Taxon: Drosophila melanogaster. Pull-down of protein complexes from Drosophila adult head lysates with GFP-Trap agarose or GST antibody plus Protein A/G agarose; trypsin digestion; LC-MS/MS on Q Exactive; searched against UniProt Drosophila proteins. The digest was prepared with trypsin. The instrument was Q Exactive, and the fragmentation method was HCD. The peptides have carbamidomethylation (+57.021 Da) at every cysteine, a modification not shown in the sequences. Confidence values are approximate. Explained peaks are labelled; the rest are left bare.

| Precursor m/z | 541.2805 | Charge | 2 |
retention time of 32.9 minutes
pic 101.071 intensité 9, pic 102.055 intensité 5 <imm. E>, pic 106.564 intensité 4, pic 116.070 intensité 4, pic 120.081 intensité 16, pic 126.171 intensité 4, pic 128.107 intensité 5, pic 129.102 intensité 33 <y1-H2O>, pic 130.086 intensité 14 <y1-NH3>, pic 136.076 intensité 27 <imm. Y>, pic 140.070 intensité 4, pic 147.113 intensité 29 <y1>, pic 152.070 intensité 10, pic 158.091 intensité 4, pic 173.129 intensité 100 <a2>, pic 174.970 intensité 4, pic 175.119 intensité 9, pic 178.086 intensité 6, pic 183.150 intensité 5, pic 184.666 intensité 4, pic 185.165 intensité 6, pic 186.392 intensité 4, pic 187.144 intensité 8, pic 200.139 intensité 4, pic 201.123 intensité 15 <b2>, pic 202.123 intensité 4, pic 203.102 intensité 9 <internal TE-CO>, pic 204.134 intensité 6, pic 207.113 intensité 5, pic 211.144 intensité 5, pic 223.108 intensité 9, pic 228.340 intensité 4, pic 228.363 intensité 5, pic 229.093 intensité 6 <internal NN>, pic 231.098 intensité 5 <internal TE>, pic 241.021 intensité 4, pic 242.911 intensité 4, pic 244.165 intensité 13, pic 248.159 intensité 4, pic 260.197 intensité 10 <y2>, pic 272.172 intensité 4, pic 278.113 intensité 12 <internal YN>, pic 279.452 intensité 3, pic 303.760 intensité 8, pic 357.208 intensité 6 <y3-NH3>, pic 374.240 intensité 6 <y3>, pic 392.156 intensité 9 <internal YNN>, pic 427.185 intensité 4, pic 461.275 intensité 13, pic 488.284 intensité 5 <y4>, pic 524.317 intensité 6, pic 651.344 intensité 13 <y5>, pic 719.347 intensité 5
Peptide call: SLTEYNNLK
Conf.: 99%
Elemental formula: C47H76N12O17; Calculated mass: 1080.5451 Da; Matched intensity: 59%; Backbone bonds with an ion: 6 of 8; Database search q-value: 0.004; Observed mass: 1080.546 Da; Order taken from the database: S1-L2, T3-E4